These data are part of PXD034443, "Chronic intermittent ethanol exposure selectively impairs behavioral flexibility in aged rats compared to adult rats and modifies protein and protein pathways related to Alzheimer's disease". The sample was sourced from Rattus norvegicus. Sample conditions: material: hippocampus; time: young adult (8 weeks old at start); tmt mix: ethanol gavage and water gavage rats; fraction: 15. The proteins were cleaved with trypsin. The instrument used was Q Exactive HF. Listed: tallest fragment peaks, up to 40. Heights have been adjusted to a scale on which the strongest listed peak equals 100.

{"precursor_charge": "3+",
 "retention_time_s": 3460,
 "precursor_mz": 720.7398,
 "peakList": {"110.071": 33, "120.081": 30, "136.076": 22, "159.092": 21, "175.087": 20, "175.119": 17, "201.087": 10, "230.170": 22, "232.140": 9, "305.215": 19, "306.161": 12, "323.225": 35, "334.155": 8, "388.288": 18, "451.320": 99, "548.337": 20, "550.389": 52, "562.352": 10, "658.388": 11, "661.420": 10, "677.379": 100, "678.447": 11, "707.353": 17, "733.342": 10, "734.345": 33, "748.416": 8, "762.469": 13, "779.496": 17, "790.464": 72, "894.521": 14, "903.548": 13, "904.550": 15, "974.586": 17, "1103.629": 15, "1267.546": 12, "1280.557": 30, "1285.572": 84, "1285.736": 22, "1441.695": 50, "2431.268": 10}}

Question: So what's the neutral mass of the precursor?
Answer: A neutral mass of 2159.198 Da follows from (m/z − 1.00728) × 3.

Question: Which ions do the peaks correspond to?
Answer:
y1 451.320
y2 550.389
y3 678.447
y4 779.496
y5 894.521
b2 548.337
b3 677.379
b4 790.464
b5 903.548
b6 974.586
b7 1103.629
y3-17 661.420
y4-17 762.469
internal AE 201.087
internal K[TMTpro]E 562.352
imm(Y) 136.076
intact tag 305.215
b5 isotope 904.550

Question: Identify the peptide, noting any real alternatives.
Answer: DK[TMTpro]EIIAEYDTQVK[TMTpro]
Estimated confidence: 0.99
Other candidates: none

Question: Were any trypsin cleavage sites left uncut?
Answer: Missed sites: 1, after K2.

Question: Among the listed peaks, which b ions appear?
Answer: b2, b3, b4, b5, b6 and b7.